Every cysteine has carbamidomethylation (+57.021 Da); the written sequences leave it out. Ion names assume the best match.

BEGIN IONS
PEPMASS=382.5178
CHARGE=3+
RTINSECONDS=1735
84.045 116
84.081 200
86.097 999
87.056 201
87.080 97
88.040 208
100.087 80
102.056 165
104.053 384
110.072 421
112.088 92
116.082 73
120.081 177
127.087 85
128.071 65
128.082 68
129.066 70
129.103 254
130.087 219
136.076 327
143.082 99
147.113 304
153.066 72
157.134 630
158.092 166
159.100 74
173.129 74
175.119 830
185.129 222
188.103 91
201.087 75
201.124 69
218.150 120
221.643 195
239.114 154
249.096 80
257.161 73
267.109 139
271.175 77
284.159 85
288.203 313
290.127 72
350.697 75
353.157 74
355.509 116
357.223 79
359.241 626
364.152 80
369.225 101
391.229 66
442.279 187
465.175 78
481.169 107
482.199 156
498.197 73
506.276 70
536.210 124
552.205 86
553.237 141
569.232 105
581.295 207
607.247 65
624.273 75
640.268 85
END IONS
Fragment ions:
- imm. E-H2O, 84.045
- imm. L/I, 86.097
- a1, 87.056
- imm. E, 102.056
- imm. M, 104.053
- imm. H, 110.072
- imm. R-NH3, 112.088
- int AA, 143.082
- int AL-CO, 157.134
- y1-NH3, 158.092
- y1, 175.119
- int AL, 185.129
- a2, 188.103
- int EA, 201.087
- y2-NH3, 271.175
- y2, 288.203
- y3, 359.241
- y4-CH4SO, 442.279
- b4-NH3, 481.169
- b4, 498.197
- y4, 506.276
- b5-NH3, 552.205
- b5, 569.232
- b6, 640.268
Assignment: NTH(ox)EAAM(ox)ALR - tentative, 40%; other - tentative, 60%
Observed mass: 1144.532 Da

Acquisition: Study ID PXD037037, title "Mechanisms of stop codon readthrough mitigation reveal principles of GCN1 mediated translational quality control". Organisms in this study: Caenorhabditis elegans and Homo sapiens. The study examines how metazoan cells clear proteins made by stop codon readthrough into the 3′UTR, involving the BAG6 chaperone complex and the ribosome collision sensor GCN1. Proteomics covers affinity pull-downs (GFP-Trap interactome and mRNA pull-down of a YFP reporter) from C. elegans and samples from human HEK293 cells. Proteins were proteolysed with trypsin. MS instrument: Q Exactive HF | fragmentation: HCD.